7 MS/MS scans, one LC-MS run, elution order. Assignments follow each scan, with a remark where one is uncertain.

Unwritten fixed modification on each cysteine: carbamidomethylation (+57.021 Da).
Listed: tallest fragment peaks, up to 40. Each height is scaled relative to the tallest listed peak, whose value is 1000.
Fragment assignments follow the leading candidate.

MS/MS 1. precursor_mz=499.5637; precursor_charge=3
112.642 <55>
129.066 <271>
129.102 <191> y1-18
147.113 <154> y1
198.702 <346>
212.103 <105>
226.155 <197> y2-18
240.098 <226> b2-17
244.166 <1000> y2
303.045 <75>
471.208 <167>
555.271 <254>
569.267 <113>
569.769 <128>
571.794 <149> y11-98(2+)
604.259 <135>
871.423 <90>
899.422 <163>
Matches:
1. QQSSSSRES(+79.97)PVPK: 0.50
2. QQSS(+79.97)SSRESPVPK: 0.15
3. QQS(+79.97)SSSRESPVPK: 0.10
4. QQSSS(+79.97)SRESPVPK: 0.05

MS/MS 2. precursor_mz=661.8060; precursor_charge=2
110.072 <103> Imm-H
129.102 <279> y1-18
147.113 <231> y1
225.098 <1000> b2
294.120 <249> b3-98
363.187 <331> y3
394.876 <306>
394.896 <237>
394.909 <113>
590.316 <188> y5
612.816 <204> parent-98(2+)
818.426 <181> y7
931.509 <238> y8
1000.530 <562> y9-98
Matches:
1. SHS(+79.97)LDLNISEK: 0.99
Mass error: +4.5 ppm; Protein's organism: Homo sapiens

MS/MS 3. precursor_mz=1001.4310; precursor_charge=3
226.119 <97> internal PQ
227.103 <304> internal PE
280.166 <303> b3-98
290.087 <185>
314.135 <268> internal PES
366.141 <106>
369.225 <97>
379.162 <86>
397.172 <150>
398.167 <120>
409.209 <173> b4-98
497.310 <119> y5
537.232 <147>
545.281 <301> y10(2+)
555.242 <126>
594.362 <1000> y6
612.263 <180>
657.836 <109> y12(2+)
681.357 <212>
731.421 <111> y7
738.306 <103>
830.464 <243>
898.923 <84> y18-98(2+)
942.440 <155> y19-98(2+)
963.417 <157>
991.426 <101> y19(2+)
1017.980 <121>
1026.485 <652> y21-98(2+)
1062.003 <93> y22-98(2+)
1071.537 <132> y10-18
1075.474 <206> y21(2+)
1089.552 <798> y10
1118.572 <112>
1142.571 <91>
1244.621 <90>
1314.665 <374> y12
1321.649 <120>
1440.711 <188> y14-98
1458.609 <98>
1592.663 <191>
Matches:
1. S(+79.97)LPESTSAPASGPSDGS(+79.97)PQPCTHPPGPVK: 0.55
2. SLPES(+79.97)TSAPASGPSDGS(+79.97)PQPCTHPPGPVK: 0.10
3. SLPESTS(+79.97)APASGPSDGS(+79.97)PQPCTHPPGPVK: 0.10
4. SLPEST(+79.97)SAPASGPSDGS(+79.97)PQPCTHPPGPVK: 0.05

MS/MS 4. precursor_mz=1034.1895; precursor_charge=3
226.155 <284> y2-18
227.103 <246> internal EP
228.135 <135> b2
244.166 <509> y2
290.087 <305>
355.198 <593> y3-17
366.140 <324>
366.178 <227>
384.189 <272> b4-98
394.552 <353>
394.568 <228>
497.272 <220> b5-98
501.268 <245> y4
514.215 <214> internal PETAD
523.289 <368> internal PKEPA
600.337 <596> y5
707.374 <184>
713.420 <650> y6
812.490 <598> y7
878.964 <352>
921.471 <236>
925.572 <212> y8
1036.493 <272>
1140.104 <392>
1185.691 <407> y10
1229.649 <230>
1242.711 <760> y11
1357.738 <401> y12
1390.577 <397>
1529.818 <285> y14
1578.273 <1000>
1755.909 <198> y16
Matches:
1. LNSS(+79.97)IVEPKEPAPETADGPYLVIVEQPK: 0.60
2. LNS(+79.97)SIVEPKEPAPETADGPYLVIVEQPK: 0.40
Protein's organism: Homo sapiens

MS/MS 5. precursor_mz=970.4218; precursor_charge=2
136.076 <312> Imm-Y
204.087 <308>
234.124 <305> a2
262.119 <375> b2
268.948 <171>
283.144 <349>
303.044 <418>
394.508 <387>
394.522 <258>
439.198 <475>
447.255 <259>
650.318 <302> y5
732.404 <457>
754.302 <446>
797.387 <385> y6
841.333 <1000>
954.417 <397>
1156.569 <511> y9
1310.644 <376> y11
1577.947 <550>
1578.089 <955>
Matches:
1. NFSNS(+79.97)PGPYVFCITEK: 0.75
2. NFS(+79.97)NSPGPYVFCITEK: 0.15
Protein's organism: Homo sapiens

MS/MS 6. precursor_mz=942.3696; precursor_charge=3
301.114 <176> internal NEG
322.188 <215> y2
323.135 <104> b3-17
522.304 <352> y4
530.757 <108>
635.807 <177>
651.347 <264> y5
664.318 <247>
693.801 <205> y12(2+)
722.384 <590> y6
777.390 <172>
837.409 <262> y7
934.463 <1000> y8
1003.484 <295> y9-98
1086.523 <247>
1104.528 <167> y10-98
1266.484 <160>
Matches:
1. QPNEGS(+79.97)SSQEEEGPSTS(+79.97)PDAESLFR: 0.30
2. QPNEGSS(+79.97)SQEEEGPSTS(+79.97)PDAESLFR: 0.30
3. QPNEGSSS(+79.97)QEEEGPSTS(+79.97)PDAESLFR: 0.25
Protein's organism: Homo sapiens

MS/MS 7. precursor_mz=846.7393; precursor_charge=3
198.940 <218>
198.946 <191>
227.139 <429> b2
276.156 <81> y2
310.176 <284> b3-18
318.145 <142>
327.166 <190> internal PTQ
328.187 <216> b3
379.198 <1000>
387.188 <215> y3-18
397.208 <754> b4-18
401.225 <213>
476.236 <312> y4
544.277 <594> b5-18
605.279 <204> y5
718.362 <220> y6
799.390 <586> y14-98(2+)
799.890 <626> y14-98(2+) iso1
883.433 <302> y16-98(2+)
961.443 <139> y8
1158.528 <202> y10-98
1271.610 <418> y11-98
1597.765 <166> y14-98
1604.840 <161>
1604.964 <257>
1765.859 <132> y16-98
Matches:
1. (+42.01)-ALTSFLPAPTQLS(+79.97)QDQLEAEEK: 0.99
Mass error: +0.9 ppm; Protein's organism: Homo sapiens

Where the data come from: The sample is from Homo sapiens. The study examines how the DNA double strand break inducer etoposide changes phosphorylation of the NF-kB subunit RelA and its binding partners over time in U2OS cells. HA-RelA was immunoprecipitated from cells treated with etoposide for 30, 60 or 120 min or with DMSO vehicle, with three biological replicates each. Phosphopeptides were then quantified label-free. HA-RelA U2OS lysates; anti-HA magnetic bead IP, RapiGest elution, trypsin digestion, TiO2 phosphopeptide enrichment; nanoLC C18 80 min gradient on Q Exactive HF, DDA top 10. Cleavage enzyme: trypsin. Fragment spectra were generated by HCD and measured on Q Exactive HF.